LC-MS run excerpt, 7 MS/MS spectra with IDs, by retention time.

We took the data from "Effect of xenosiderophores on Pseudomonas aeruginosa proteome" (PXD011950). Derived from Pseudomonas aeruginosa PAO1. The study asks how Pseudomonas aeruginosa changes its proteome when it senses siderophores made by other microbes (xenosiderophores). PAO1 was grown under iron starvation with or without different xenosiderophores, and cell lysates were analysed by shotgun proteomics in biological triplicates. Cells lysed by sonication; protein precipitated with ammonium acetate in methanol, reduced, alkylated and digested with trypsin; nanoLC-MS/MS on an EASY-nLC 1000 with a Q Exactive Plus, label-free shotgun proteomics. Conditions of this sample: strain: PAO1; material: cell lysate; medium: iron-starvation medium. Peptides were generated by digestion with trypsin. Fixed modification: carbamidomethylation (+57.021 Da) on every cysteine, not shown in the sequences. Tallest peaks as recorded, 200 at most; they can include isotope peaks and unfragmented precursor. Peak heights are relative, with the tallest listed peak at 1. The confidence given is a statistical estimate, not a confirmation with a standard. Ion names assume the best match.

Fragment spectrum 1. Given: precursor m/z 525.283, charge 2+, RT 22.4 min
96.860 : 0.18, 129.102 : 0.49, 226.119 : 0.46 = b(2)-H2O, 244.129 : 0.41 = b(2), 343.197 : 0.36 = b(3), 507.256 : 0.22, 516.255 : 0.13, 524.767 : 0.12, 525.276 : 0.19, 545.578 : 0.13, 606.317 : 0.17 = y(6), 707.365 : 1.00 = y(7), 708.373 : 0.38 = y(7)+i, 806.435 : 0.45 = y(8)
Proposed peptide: DKVTVTSGSR
Probability correct: 0.90
Alternatives: nothing close
Share of listed intensity explained: 69%
Source protein: Probable phosphodiesterase (PA2990, Q9HZL4)
Position in protein: 134-143
Order not shown by the fragments: D1-K2, V5-R10

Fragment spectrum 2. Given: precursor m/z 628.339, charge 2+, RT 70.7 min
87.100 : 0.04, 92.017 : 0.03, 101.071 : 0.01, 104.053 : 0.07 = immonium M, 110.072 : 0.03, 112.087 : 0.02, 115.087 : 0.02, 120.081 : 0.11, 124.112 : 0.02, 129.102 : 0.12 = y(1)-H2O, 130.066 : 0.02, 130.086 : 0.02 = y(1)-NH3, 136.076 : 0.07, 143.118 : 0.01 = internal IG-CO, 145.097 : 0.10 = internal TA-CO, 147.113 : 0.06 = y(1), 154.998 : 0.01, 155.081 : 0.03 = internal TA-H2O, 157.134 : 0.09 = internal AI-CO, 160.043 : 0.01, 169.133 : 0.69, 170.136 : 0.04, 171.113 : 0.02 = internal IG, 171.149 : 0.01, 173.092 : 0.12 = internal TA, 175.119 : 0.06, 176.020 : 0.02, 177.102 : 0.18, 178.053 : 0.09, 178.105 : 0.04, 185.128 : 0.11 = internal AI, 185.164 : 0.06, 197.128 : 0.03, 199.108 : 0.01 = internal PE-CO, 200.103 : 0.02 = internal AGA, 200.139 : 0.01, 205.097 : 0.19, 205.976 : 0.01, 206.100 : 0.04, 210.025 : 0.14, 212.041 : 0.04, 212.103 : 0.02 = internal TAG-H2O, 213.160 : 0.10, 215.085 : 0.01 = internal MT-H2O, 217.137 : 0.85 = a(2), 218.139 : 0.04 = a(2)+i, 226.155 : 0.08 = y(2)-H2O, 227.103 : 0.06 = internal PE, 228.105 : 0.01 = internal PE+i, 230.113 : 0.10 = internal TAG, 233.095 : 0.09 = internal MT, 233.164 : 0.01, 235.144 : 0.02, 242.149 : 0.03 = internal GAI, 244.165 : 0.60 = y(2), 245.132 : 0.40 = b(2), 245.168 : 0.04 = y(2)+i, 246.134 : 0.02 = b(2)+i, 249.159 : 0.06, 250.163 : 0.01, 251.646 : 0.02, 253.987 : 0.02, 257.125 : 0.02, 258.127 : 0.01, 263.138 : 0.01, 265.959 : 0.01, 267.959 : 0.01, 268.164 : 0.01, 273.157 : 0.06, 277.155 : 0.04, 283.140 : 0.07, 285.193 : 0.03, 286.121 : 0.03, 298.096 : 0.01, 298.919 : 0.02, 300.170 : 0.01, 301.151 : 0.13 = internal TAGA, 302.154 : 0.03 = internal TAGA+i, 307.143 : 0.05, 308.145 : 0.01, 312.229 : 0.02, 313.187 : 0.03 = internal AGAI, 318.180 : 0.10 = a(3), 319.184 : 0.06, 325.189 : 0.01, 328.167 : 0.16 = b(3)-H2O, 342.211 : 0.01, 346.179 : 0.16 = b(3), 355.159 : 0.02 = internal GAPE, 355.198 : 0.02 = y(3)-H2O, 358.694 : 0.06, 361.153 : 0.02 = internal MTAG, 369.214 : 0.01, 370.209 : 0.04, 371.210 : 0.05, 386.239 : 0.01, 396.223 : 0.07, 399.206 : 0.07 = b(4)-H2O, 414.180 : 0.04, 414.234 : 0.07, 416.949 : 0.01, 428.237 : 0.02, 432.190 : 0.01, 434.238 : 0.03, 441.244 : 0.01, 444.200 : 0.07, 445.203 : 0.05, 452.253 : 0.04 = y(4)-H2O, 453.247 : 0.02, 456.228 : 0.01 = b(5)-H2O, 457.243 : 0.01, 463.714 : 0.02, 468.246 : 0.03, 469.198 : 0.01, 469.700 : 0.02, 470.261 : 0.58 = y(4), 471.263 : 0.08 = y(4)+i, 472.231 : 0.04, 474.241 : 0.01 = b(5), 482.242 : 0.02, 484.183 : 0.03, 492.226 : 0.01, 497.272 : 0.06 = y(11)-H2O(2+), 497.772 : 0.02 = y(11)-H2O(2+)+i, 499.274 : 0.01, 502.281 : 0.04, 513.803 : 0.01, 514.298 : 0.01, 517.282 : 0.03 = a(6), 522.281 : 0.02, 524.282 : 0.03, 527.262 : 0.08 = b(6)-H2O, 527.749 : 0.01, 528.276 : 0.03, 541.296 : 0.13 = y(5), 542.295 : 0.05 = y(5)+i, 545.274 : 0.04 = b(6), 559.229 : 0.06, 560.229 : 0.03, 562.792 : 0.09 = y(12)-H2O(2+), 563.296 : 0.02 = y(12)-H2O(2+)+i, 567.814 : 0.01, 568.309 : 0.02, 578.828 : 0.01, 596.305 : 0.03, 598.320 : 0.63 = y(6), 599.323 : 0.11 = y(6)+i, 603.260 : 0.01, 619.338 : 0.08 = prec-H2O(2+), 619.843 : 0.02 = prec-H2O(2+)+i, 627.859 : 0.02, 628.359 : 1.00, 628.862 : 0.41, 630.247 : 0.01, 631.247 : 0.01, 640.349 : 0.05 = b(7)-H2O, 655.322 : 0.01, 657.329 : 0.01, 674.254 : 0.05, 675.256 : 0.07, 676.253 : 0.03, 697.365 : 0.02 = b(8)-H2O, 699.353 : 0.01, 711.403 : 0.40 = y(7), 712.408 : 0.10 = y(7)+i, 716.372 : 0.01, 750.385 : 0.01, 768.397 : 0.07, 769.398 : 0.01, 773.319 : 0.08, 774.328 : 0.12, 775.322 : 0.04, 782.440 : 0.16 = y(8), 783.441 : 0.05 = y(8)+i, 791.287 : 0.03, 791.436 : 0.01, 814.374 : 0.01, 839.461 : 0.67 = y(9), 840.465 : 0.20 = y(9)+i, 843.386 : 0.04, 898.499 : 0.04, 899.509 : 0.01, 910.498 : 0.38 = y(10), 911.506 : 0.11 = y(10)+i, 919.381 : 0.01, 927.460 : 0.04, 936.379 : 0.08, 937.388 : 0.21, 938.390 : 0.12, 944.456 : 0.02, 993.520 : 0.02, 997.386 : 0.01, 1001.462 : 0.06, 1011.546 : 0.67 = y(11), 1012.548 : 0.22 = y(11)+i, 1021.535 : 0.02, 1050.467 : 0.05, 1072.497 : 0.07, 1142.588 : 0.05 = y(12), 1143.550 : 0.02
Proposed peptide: LMTAGAIGAPEPK
Probability correct: 0.99
Alternatives: nothing close
Share of listed intensity explained: 57%
Source protein: ATP phosphoribosyltransferase (hisG, Q9HVW8)
Position in protein: 95-107
Order not shown by the fragments: P10-E11
Probable second peptide in the scan: GFIYVDDHCK, 2+, precursor 627.28. Ions: b(2) 205.097 | y(2) 307.143 | y(3) 444.200 | y(4) 559.229 | y(5) 674.254 | y(6) 773.319

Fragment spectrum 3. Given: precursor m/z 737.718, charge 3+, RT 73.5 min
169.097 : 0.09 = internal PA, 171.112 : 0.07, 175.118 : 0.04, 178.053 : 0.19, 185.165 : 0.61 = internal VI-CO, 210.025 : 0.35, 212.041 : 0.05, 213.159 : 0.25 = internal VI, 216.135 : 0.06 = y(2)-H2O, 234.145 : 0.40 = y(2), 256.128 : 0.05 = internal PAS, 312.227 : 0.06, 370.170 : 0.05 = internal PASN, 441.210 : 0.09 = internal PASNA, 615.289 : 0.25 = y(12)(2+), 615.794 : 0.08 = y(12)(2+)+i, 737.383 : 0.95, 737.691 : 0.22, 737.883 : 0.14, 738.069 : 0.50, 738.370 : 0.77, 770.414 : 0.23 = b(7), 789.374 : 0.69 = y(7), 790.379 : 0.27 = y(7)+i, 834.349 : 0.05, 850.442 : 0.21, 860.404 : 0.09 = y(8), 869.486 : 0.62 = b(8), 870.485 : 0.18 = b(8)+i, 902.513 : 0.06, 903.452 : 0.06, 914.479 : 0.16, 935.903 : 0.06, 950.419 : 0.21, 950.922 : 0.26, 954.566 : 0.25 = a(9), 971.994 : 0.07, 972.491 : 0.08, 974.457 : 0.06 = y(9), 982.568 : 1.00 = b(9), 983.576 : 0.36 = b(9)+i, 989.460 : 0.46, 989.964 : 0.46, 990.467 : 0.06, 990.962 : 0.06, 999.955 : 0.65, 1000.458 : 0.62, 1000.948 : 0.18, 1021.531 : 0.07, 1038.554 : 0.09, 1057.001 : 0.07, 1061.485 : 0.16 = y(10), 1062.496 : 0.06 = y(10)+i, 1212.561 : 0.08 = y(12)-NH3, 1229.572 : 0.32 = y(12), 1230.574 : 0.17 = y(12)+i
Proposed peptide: GSQVRLEVIPASNAPNDQTSK
Probability correct: 0.90
Alternatives: nothing close
Share of listed intensity explained: 47%
Source protein: Periplasmic tail-specific protease (prc, Q9HYY3)
Position in protein: 319-339
Order not shown by the fragments: G1-E7, P10-A11, P15-T19, S20-K21

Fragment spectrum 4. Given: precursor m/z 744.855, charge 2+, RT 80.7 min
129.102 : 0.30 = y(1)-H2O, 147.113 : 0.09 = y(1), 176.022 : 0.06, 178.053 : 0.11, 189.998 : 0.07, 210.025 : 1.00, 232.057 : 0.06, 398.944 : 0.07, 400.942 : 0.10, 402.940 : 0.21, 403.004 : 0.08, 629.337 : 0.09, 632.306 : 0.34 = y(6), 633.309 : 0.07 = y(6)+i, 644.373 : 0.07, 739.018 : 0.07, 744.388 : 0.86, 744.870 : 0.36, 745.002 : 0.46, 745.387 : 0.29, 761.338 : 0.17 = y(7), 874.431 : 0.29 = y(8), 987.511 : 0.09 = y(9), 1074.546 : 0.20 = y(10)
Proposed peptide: DGNQSLIEPMDAAK
Probability correct: 0.90
Alternatives: nothing close
Share of listed intensity explained: 28%
Source protein: 2-isopropylmalate synthase (leuA, Q9HXK5)
Position in protein: 42-55
Order not shown by the fragments: D1-Q4, P9-A13

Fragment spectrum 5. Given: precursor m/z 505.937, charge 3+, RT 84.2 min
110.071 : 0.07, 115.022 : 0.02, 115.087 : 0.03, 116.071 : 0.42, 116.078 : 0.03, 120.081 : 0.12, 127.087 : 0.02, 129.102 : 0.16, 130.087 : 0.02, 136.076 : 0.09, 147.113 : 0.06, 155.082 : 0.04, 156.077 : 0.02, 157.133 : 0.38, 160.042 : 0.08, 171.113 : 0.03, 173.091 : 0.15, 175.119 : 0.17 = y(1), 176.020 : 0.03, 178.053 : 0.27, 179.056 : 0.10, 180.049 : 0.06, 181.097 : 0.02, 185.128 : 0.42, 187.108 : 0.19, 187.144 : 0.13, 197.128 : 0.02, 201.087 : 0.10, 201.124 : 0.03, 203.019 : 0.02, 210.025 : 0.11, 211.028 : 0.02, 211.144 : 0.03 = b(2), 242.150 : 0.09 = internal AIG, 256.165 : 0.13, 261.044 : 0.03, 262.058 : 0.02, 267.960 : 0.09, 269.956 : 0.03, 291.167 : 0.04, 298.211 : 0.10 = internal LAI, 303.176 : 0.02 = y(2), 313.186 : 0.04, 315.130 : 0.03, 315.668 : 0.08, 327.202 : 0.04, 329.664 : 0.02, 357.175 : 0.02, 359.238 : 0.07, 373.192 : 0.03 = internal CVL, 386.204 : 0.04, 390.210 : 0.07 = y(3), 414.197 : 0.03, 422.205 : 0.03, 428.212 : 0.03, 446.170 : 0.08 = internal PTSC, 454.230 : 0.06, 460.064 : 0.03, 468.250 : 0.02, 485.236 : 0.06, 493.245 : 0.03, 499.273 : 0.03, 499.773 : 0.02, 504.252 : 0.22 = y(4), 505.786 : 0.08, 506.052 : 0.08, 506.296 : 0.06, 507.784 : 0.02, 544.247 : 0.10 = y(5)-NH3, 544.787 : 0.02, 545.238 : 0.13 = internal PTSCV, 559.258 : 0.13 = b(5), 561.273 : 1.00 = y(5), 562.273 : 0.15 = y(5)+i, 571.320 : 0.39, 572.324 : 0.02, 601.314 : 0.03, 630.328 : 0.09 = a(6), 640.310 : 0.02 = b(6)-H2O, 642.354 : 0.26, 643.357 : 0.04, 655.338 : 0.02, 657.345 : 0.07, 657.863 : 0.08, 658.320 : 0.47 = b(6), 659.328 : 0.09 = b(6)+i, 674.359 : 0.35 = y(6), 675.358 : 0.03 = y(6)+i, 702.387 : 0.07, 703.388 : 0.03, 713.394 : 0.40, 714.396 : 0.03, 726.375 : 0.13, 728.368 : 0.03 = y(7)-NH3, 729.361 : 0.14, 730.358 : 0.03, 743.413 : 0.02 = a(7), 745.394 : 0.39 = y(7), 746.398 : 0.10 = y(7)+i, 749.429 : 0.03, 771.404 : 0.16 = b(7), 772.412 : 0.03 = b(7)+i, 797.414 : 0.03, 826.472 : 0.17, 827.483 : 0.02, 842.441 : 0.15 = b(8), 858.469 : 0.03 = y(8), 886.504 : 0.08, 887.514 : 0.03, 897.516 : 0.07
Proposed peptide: IPTSCVLAIGNSQR
Probability correct: 0.99
Alternatives: nothing close
Share of listed intensity explained: 39%
Source protein: Protein kinase domain-containing protein (PA4673.15, C6JW53)
Position in protein: 317-330
Order not shown by the fragments: I1-P2, T3-C5

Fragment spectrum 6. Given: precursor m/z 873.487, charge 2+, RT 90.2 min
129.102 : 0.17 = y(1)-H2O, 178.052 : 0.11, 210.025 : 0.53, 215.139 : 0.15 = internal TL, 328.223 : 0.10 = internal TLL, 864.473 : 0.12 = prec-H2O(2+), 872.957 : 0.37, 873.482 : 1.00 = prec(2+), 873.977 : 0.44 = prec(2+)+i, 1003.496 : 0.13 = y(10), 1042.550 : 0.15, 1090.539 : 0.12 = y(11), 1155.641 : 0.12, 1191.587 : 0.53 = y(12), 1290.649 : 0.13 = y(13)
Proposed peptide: KTLLVTSGSEAVENAVK
Probability correct: 0.90
Alternatives: nothing close
Share of listed intensity explained: 69%
Source protein: 5-aminovalerate aminotransferase DavT (davT, Q9I6M4)
Position in protein: 105-121
Order not shown by the fragments: K1-L4, G8-K17

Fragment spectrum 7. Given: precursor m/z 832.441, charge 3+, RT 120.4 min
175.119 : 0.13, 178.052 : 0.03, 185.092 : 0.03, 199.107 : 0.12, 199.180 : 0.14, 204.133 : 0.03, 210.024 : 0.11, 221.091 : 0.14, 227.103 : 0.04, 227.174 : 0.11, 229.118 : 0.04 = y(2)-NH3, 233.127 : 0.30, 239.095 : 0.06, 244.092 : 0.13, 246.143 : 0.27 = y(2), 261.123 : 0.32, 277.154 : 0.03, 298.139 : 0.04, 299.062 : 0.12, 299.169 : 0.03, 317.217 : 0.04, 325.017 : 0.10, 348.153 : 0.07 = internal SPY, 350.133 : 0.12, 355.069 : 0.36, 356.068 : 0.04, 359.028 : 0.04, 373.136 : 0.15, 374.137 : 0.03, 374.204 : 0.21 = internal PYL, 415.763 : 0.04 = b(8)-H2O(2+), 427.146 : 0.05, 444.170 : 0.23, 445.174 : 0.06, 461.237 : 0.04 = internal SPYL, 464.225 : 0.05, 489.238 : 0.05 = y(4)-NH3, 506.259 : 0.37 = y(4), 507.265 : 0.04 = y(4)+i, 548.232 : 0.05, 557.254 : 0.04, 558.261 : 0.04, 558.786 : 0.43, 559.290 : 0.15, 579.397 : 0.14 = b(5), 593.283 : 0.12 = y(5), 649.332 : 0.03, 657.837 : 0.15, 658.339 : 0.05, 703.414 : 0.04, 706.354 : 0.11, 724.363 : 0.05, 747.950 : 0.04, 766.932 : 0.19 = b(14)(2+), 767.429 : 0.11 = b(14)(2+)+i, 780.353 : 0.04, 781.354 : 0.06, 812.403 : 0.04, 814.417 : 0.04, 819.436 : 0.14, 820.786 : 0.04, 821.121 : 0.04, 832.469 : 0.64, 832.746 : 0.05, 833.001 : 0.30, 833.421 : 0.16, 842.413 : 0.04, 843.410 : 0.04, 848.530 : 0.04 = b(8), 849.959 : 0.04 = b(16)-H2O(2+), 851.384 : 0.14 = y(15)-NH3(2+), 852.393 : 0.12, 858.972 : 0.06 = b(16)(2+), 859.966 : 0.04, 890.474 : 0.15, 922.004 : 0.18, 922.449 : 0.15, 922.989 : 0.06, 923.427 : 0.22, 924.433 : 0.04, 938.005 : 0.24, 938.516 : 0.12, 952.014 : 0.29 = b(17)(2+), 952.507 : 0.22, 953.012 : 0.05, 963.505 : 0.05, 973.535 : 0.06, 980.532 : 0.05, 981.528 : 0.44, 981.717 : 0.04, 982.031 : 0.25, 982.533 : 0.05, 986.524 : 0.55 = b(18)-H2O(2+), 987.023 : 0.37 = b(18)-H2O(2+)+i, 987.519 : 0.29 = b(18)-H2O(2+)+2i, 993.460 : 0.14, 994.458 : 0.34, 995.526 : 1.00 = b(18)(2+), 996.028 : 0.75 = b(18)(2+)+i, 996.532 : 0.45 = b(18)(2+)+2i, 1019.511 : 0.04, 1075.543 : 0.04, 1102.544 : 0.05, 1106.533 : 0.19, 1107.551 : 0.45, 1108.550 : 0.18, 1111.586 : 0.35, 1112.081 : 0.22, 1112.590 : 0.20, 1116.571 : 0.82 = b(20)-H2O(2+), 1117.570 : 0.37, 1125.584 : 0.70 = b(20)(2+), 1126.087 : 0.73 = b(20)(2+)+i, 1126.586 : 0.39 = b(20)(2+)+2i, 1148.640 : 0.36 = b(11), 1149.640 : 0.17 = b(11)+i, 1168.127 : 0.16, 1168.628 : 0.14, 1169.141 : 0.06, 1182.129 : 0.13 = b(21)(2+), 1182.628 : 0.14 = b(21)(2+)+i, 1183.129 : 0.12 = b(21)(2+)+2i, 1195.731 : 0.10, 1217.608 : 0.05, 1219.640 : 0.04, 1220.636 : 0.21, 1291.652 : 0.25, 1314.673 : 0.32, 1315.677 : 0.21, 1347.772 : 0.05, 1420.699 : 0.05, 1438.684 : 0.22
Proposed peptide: VRIPLPTAQGDVREPSWSPYLN
Probability correct: 0.90
Alternatives: nothing close
Share of listed intensity explained: 41%
Source protein: Tol-Pal system protein TolB (tolB, P50601)
Position in protein: 411-432
Order not shown by the fragments: V1-L5, P6-A8, Q9-D11, V12-E14, P15-S16, P19-Y20